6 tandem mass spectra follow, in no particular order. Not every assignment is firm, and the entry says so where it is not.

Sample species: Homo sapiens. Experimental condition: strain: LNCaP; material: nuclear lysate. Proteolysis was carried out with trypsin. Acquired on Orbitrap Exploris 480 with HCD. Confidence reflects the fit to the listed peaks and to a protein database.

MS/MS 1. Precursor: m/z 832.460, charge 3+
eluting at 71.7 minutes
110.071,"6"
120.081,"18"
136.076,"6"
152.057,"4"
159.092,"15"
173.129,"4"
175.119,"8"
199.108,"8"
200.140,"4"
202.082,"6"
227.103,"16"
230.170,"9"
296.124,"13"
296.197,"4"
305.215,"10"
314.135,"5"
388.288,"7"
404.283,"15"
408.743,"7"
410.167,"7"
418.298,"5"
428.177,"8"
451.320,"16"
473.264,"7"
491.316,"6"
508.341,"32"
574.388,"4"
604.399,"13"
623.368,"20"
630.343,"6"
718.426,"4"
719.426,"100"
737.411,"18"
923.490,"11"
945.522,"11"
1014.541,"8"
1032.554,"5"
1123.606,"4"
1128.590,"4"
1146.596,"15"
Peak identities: 451.320 is y(1)+ +K[TMTpro], 508.341 is y(2)+ +G, 623.368 is y(3)+ +N[Deamidated], 737.411 is y(4)+ +N, 923.490 is y(5)+ +W, 1123.606 is y(7)+ +SI, 404.283 is b(1)+ +[TMTpro]-V, 491.316 is b(2)+ +S, 604.399 is b(3)+ +I, 719.426 is b(4)+ +D, 945.522 is b(6)+ +PE, 1032.554 is b(7)+ +S, 1146.596 is b(8)+ +N, 1014.541 is b(7)-H2O+, 1128.590 is b(8)-H2O+, 199.108 is PE-CO internal, 202.082 is SN internal, 227.103 is PE internal, 296.124 is PES-H2O internal, 314.135 is PES internal, 428.177 is PESN internal, 159.092 is Imm-W, 305.215 is intact tag
Top candidate: [TMTpro]-VSIDPESNIISIWNN[Deamidated]GK[TMTpro] (99%)
Species: Homo sapiens

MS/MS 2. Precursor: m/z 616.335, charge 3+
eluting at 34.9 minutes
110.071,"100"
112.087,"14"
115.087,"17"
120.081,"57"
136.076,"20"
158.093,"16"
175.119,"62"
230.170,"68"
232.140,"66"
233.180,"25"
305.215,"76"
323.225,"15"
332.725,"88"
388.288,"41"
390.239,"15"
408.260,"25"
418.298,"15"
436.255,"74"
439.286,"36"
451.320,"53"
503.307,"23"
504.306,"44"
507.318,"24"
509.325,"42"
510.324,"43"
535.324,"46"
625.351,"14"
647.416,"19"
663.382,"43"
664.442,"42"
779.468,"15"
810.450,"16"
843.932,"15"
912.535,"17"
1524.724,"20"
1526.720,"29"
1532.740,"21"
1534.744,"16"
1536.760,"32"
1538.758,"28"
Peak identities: 451.320 is y(1)+ +K[TMTpro], 664.442 is y(3)+ +GR, 332.725 is y(3)++, 779.468 is y(4)+ +N[Deamidated], 390.239 is y(4)++, 436.255 is b(1)+ +[TMTpro]-M, 535.324 is b(2)+ +V, 663.382 is b(3)+ +Q, 810.450 is b(4)+ +F, 647.416 is y(3)-NH3+, 408.260 is a(1)+, 112.087 is Imm-R-NH3, 120.081 is Imm-F, 305.215 is intact tag
Top candidate: [TMTpro]-MVQFEEN[Deamidated]GRK[TMTpro] (99%)
Species: Homo sapiens

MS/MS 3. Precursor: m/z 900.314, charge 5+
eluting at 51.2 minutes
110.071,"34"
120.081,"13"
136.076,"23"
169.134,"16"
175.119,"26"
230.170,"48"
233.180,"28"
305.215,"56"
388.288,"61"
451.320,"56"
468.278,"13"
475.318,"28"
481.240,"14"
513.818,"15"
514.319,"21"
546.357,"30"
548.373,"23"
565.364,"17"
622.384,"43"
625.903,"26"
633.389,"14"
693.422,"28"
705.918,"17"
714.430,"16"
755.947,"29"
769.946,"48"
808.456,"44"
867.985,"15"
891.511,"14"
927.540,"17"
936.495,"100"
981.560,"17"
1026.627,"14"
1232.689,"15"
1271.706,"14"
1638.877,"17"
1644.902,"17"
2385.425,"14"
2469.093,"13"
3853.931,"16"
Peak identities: 451.320 is y(1)+ +K[TMTpro], 565.364 is y(2)+ +N, 622.384 is y(3)+ +G, 693.422 is y(4)+ +A, 927.540 is y(13)++, 475.318 is b(2)+ +[TMTpro]-GI, 546.357 is b(3)+ +A, 633.389 is b(4)+ +S, 936.495 is b(7)+ +TSD, 981.560 is b(14)++, 481.240 is PPTAN internal, 305.215 is intact tag
Top candidate: [TMTpro]-GIASTSDPPTANIK[TMTpro]PTPVVSTPSK[TMTpro]VTAAAMAGNK[TMTpro] as its M+1 isotope (90%)
Species: Homo sapiens

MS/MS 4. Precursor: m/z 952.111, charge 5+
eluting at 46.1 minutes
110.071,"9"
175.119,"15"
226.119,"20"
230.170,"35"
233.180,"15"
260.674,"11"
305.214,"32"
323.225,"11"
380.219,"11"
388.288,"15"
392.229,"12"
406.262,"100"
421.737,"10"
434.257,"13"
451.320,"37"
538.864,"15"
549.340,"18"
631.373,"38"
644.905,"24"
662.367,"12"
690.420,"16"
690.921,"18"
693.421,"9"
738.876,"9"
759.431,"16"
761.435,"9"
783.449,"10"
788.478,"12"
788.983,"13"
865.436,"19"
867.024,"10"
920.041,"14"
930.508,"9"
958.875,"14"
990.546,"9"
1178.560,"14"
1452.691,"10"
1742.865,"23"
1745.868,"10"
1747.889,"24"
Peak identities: 175.119 is y(1)+ +R, 865.436 is y(7)+, 1178.560 is y(10)+ +PTD, 406.262 is b(1)+ +[TMTpro]-T, 631.373 is b(3)+ +PQ, 759.431 is b(4)+ +Q, 305.214 is intact tag
Top candidate: [TMTpro]-TPQQTSASQQM[Oxidation]LNFPDK[TMTpro]GK[TMTpro]EK[TMTpro]PTDMQNFGLR as its M+1 isotope (45%); alternatively [TMTpro]-TPQQTSASQQM[Oxidation]LN[Deamidated]FPDK[TMTpro]GK[TMTpro]EK[TMTpro]PTDMQNFGLR (10%)

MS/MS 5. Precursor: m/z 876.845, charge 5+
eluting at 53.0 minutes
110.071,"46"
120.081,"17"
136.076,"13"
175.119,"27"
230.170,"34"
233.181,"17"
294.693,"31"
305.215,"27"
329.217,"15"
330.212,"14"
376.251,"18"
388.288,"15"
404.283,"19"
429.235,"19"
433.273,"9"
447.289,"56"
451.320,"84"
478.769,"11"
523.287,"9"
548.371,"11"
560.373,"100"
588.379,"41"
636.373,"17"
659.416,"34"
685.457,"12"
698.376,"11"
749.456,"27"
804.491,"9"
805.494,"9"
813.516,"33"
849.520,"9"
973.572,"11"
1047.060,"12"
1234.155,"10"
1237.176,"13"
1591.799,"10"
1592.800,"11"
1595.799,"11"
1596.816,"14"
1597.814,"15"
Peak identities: 451.320 is y(1)+ +K[TMTpro], 588.379 is y(2)+ +H, 294.693 is y(2)++, 659.416 is y(3)+ +A, 330.212 is y(3)++, 973.572 is y(7)+, 376.251 is b(1)+ +[TMTpro]-A, 447.289 is b(2)+ +A, 560.373 is b(3)+ +I, 1596.816 is b(12)-H2O+, 1597.814 is b(12)-NH3+, 110.071 is Imm-H, 120.081 is Imm-F, 136.076 is Imm-Y, 305.215 is intact tag
Top candidate: [TMTpro]-AAIPPPVYEEQDRPRS[Phospho]PTGPSNSFLANMGGTVAHK[TMTpro] (30%); alternatively [TMTpro]-AAIPPPVY[Phospho]EEQDRPRSPTGPSNSFLANMGGTVAHK[TMTpro] (5%); alternatively [TMTpro]-AAIPPPVYEEQDRPRSPTGPSNS[Phospho]FLANMGGTVAHK[TMTpro] (5%); alternatively [TMTpro]-AAIPPPVYEEQDRPRSPTGPS[Phospho]NSFLANMGGTVAHK[TMTpro] (5%)

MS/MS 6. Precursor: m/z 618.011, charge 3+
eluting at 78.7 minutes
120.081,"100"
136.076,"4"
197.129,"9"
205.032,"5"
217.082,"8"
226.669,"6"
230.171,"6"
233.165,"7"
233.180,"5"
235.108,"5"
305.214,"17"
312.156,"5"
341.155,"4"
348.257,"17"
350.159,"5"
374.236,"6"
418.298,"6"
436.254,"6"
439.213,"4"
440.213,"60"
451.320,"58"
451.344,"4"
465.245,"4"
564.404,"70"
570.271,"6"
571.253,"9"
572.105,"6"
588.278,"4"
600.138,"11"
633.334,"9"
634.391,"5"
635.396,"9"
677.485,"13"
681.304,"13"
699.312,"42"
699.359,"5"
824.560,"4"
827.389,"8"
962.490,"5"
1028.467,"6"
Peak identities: 451.320 is y(1)+ +K[TMTpro], 564.404 is y(2)+ +L, 677.485 is y(3)+ +I, 824.560 is y(4)+ +F, 440.213 is b(1)+ +[TMTpro]-C[Dioxidation], 571.253 is b(2)+ +M, 699.312 is b(3)+ +Q, 1028.467 is b(6)+ +LTD, 681.304 is b(3)-H2O+, 217.082 is TD internal, 120.081 is Imm-F, 305.214 is intact tag
Top candidate: [TMTpro]-C[Dioxidation]MQLTDFILK[TMTpro] (90%)
Species: Homo sapiens